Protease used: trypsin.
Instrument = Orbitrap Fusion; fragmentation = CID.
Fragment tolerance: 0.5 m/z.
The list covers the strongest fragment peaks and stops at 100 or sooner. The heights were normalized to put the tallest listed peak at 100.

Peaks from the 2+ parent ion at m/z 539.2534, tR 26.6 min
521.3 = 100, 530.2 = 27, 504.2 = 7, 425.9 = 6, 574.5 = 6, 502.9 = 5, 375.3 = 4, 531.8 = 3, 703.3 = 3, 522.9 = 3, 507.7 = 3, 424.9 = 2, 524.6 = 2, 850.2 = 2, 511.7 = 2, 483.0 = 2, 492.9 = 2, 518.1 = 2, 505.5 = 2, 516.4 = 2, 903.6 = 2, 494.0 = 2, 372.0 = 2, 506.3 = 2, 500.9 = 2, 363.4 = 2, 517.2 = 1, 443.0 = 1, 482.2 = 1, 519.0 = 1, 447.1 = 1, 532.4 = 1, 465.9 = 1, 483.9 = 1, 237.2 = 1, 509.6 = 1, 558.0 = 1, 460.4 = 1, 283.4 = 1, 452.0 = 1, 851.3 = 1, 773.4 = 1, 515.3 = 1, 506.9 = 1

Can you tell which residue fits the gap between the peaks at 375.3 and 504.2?
Delta = 128.9; match: glutamate (E) (residue mass 129.0).

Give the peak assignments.
y5: 574.5
y6: 703.3
y7++: 425.9
b3: 375.3
b4: 504.2
p-H2O++: 530.2

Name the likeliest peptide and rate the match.
LNM(ox)EPNSTR
Estimated confidence: secure

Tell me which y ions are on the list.
y5, y6 and y7.

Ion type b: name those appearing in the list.
b3 and b4.

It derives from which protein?
Tumor-associated glycoprotein E4 (Pvr, Q60977), residues 407 to 415.

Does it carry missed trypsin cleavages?
The peptide contains none.